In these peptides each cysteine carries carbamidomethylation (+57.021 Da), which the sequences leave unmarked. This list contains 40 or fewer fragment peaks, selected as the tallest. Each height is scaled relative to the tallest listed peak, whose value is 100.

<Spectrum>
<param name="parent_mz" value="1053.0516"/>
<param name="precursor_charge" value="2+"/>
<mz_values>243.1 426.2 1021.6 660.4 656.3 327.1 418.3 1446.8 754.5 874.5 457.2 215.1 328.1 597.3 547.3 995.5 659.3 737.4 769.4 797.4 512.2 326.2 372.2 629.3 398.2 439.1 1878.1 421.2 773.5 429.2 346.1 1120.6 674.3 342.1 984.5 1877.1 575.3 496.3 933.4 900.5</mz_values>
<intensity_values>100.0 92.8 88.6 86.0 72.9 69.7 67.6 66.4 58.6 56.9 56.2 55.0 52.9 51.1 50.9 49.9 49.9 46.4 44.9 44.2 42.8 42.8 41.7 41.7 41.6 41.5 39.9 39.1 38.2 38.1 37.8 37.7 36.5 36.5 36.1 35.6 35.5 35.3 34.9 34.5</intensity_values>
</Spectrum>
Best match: LEETDAPDNVFTILESLAK
ID confidence: firm
Other contenders: none in contention
Modified residues: none; Calculated mass: 2104.0576 Da; Precursor error: +14.8 ppm; Matched intensity: 36%; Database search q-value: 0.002; Organism: Sparus aurata; Precursor neutral mass: 2104.089 Da; Residues whose order the peaks leave open: L1-E2, T4-A6, P7-N9, S16-K19
Assigned peaks:
418.3,y4
547.3,y5
660.4,y6
773.5,y7
874.5,y8
1021.6,y9
1120.6,y10
1446.8,y13
243.1,b2
372.2,b3
659.3,b6
215.1,a2

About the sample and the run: Sample source (organism): Sparus aurata. Liver lysed in urea/thiourea/CHAPS buffer with TissueLyser; filter-aided sample preparation (reduction, alkylation, trypsin); nanoLC (NanoAcquity) coupled to Q-TOF Ultima MS/MS; Sequest-HT in Proteome Discoverer; label-free quantification. Recorded for this sample: material: liver (pool of three fish); time: t0 (start, 18 °C); medium: experimental feed formulation; setting: recirculating aquaculture system tanks; extract: urea/thiourea/CHAPS protein extract, filter-aided tryptic digest. Protein cleavage by trypsin. Tandem mass spectra were obtained on Q-Tof Ultima. Fragment tolerance: 0.5 m/z.